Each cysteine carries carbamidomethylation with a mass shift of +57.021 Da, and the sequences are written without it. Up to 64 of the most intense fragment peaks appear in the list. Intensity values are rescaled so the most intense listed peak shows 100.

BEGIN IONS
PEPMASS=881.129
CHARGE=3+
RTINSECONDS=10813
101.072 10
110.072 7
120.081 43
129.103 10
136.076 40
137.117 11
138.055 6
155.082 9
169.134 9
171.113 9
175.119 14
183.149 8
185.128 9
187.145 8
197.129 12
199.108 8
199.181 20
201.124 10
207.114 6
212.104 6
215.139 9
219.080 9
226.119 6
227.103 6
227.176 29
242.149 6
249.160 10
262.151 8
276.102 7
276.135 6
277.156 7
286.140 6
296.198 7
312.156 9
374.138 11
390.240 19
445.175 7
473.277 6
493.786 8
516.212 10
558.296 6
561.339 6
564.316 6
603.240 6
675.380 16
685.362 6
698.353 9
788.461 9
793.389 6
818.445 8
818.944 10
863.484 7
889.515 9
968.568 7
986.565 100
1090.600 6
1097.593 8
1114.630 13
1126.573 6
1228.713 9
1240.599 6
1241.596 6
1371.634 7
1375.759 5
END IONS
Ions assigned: y1 +R at 175.119, y2 +S at 262.151, y5 +SLV at 561.339, y6 +N at 675.380, y7 +L at 788.461, y8 +T at 889.515, y9 +P at 986.565, y9++ at 493.786, y10 +Q at 1114.630, y21++ at 1126.573, b2 +IL at 227.176, b3 +Y at 390.240, y10-NH3 at 1097.593, a2 at 199.181, int. TP-CO at 171.113, int. IT-CO at 187.145, int. IT-H2O at 197.129, int. TP at 199.108, int. SL at 201.124, int. IT at 215.139, int. M(ox)A at 219.080, int. QP at 226.119, int. PE at 227.103, int. LY-CO at 249.160, int. FQ at 276.135, int. LY at 277.156, int. PEM(ox) at 374.138, int. PEM(ox)A at 445.175, int. PEM(ox)AA at 516.212, imm(Q) at 101.072, imm(F) at 120.081, imm(Y) at 136.076
Hits:
- ILYITPEM(ox)AASSSFQPTLNSLVSR	0.90
Molecular formula: C117H189N29O38S | Bond coverage: 10 of 23 | Protein match: ATP-dependent DNA helicase Q5 (RECQL5, O94762) | Location: 125-148 | Residues whose order the peaks leave open: I4-F14, S20-V22

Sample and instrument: The sample originates from Homo sapiens. Sample conditions: material: breast tumour tissue (FFPE) spiked with super-SILAC mix. Proteolytic enzyme: trypsin. Fragmentation technique: HCD.